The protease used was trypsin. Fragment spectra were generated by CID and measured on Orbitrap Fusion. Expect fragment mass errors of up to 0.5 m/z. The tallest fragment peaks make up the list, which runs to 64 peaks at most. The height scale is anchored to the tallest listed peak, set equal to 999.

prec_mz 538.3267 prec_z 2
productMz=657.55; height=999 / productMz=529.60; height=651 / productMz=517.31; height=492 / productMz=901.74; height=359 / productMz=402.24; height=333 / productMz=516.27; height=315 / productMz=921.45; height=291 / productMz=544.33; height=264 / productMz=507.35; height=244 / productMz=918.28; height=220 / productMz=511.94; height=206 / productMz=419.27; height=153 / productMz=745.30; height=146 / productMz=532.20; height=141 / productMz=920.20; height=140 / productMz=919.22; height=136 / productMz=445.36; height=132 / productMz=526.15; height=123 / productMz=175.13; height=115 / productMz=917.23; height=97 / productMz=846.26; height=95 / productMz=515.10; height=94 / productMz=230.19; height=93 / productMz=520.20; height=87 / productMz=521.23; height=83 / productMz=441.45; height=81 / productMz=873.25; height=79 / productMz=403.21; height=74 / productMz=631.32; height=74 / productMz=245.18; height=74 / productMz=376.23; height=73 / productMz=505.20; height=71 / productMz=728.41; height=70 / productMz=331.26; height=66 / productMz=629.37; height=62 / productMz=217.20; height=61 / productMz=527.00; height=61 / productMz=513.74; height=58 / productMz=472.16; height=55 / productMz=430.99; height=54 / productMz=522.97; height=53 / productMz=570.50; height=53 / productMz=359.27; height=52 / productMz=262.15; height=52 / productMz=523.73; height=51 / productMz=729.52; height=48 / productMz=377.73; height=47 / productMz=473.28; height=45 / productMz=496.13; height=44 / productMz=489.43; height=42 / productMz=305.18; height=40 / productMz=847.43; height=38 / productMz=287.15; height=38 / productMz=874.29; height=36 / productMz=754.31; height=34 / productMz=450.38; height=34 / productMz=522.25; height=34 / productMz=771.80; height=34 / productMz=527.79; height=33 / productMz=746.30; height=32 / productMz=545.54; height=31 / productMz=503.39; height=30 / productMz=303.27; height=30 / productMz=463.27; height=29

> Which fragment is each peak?
175.13 -> y1, 303.27 -> a1, 305.18 -> y2-NH3, 331.26 -> b1, 402.24 -> y3-NH3, 403.21 -> y3-NH3 isotope, 419.27 -> y3, 445.36 -> b2, 516.27 -> a3, 526.15 -> b3-H2O, 529.60 -> p-H2O(2+), 532.20 -> y4, 544.33 -> b3, 631.32 -> y5, 657.55 -> b4, 728.41 -> y6-NH3, 745.30 -> y6, 746.30 -> y6 isotope, 901.74 -> b6

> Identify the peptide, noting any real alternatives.
  [TMT6plex]-TNVLPFR (0.99)

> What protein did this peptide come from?
DNA-directed RNA polymerase II subunit GRINL1A (POLR2M, P0CAP2), residues 251 to 257.